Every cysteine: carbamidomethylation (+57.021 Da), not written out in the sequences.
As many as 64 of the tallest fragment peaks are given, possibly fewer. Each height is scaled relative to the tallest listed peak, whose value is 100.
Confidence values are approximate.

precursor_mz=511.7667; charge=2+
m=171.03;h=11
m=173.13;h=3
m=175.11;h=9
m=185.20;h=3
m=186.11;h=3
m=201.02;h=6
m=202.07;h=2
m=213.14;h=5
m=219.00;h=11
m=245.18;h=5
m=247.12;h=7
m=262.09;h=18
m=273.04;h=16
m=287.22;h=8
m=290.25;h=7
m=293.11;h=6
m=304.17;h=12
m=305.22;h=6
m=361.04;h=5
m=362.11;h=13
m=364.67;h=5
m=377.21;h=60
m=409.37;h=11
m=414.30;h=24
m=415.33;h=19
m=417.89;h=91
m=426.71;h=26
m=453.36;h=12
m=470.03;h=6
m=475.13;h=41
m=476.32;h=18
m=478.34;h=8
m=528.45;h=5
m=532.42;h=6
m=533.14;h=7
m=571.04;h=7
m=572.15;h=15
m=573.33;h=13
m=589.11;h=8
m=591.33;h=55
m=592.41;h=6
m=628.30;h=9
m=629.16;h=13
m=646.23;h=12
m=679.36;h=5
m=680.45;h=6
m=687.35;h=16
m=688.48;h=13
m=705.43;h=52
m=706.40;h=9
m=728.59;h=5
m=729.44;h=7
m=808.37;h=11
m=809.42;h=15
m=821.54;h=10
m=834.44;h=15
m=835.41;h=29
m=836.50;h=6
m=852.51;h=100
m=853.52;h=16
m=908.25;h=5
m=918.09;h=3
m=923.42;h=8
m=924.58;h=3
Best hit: VAFNTISDR, probability 99%
Modified residues: none
Molecular formula: C44H71N13O15
Calculated monoisotopic mass: 1021.5193 Da
Error: -0.4 ppm
Backbone bonds with an ion: 6 of 8
Protein's organism: Bacillus subtilis
Stretches of unproven order: T5-I6, S7-D8
Peaks accounted for:
y(7)	852.51
y(7)-H2O 2+	417.89
y(3)	377.21
y(5)	591.33
y(6)	705.43
y(7)-NH3	835.41
y(7) 2+	426.71
b(4)-H2O	414.30
y(6)-H2O	687.35
y(7) 13C	853.52
y(7)-H2O	834.44
b(2)	171.03
y(1)	175.11
y(6) 13C	706.40
b(6)-H2O	628.30
y(8)	923.42
y(5) 13C	592.41
y(7)-NH3 13C	836.50
y(8) 13C	924.58

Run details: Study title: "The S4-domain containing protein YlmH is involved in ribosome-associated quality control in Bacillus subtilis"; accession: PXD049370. Sample species: Bacillus subtilis subsp. subtilis str. 168. Sample details: strain: 168; material: cells; medium: LB; extract: anti-FLAG affinity pull-down, in-gel tryptic digest. The digest was prepared with trypsin. Mass spectrometer used: Q Exactive Plus. Fragment m/z values are accurate only to about 0.5.